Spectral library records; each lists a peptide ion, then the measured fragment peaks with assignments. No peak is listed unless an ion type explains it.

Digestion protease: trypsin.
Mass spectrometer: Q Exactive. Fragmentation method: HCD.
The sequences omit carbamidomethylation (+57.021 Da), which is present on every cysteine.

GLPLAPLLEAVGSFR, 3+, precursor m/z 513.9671
143.118; 43 = a2
171.112; 14 = b2
175.119; 9 = y1
183.149; 15 = LP-28 internal
211.144; 21 = LP internal
243.134; 6 = LE internal
282.180; 22 = PLA internal
283.157; 6 = y5(2+)
324.227; 5 = LPL internal
409.220; 10 = y3
452.285; 6 = b5
453.271; 8 = PLLE internal
466.240; 100 = y4
492.318; 28 = PLAPL internal
524.308; 6 = PLLEA internal
544.810; 5 = y10(2+)
565.308; 40 = y5
605.401; 24 = PLAPLL internal
636.345; 37 = y6
662.423; 5 = b7
747.378; 5 = y7-18
765.387; 25 = y7
878.470; 8 = y8
1088.605; 13 = y10
1159.647; 5 = y11
Probability correct: 0.99

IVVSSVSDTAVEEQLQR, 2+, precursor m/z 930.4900
175.119; 17 = y1
185.165; 36 = a2
187.107; 8 = VS internal
213.160; 67 = b2
303.178; 11 = y2
312.228; 18 = b3
381.250; 8 = b4-18
399.262; 9 = b4
416.262; 11 = y3
468.282; 31 = b5-18
486.293; 11 = b5
544.319; 16 = y4
567.352; 14 = b6-18
585.363; 7 = b6
673.361; 21 = y5
802.404; 42 = y6
901.474; 38 = y7
921.982; 7 = prec-17(2+)
972.509; 25 = y8
1073.559; 27 = y9
1188.588; 32 = y10
1257.611; 9 = y11-18
1275.617; 100 = y11
1374.684; 26 = y12
1461.715; 23 = y13
1548.749; 35 = y14
1647.823; 17 = y15
Probability correct: 0.99

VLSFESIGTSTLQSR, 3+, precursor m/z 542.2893
120.081; 100 = F immonium
175.119; 51 = y1
185.165; 100 = a2
213.159; 44 = b2
390.209; 41 = y3
503.294; 42 = y4
604.341; 40 = y5
691.373; 48 = y6
831.431; 48 = y8-18
849.441; 49 = y8
Probability correct: 0.99

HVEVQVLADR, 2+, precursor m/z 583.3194
84.045; 8 = E-18 immonium
86.097; 22 = L/I immonium
101.072; 9 = Q immonium
102.055; 10 = E immonium
110.072; 87 = H immonium
175.119; 41 = y1
209.140; 96 = a2
237.134; 86 = b2
327.202; 8 = VQV internal
348.163; 22 = b3-18
366.176; 14 = b3
465.245; 8 = b4
701.392; 13 = y6
800.462; 20 = y7
929.507; 100 = y8
1028.573; 35 = y9
Probability correct: 0.99